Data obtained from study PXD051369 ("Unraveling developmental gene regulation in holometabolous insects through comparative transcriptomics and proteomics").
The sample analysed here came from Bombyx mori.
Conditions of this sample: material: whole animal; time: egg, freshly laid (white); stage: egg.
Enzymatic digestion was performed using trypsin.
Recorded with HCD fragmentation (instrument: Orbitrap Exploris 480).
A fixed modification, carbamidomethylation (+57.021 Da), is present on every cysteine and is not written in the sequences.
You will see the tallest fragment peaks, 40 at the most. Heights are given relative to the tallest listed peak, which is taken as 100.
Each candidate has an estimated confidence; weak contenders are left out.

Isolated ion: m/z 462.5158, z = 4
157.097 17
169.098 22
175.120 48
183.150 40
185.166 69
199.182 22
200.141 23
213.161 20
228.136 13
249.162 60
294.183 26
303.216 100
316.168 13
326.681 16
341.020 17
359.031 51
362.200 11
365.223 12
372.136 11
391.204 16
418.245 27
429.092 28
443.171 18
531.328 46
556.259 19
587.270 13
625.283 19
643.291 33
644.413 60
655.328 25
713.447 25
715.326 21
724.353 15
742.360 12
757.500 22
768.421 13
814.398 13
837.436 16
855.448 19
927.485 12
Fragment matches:
175.120: y_1
303.216: y_2
418.245: y_3
531.328: y_4
644.413: y_5
757.500: y_6
391.204: b_3
249.162: a_2
Best candidate: YINIKEDDVLLIDKR
Confidence: 99%
Modified residues: none | Elemental formula: C83H139N21O26 | Theoretical neutral mass: 1846.0200 Da | Precursor error: +7.6 ppm | Bond coverage: 7 of 14 | Neutral mass: 1846.034 Da | Stretches of unproven order: Y1-N3, I4-V9